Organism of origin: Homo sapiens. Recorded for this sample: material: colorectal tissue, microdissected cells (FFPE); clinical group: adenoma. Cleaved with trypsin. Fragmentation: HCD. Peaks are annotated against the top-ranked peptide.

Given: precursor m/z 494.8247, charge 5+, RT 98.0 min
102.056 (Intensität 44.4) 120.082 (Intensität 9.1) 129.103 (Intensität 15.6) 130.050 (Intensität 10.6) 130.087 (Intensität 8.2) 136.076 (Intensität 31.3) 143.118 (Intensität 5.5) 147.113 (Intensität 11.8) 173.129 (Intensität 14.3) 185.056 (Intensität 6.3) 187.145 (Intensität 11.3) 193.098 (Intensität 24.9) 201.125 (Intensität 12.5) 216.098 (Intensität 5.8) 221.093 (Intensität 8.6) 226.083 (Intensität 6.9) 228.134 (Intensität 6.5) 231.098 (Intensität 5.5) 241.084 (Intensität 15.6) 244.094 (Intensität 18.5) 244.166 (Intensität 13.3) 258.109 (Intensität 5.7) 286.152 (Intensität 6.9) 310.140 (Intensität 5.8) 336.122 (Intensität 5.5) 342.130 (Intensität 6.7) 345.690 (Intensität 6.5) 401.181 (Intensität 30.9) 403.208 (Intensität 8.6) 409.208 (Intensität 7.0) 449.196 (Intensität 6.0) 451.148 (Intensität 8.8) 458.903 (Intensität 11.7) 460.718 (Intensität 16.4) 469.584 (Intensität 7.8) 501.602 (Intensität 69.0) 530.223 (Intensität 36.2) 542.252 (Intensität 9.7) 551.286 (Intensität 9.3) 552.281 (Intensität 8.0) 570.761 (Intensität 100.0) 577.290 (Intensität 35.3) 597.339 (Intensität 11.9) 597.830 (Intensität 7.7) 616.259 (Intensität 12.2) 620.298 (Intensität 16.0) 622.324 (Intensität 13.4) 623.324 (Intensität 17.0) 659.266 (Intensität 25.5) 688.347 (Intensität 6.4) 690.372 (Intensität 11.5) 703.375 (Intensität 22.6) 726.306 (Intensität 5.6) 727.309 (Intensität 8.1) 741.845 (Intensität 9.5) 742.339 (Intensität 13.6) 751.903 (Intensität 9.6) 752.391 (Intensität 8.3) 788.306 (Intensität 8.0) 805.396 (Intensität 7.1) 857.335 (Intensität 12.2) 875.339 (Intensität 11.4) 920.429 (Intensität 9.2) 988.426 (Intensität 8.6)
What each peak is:
y1	147.113
y5	577.290
y5+++	193.098
y6	690.372
y6++	345.690
y7	805.396
y7++	403.208
y8	920.429
y8++	460.718
y9++	542.252
y10++	570.761
y11++	620.298
y13++	741.845
b2	286.152
b3	401.181
b4	530.223
b5	659.266
b6	788.306
b7	875.339
b8	988.426
b10++	616.259
y1-H2O	129.103
y1-NH3	130.087
b7-H2O	857.335
SL-CO internal	173.129
SL internal	201.125
NE-CO internal	216.098
GY internal	221.093
NE-H2O internal	226.083
LN internal	228.134
NE internal	244.094
GYD internal	336.122
GYDD internal	451.148
immonium E	102.056
immonium Y	136.076
Rank 1: REDEEESLNEVGYDDIGGC(+57.02)RK
Reliability: 99%
Modifications: carbamidomethylation on C19; Error: +6.3 ppm; Protein: Transitional endoplasmic reticulum ATPase (VCP, P55072); Organism: Homo sapiens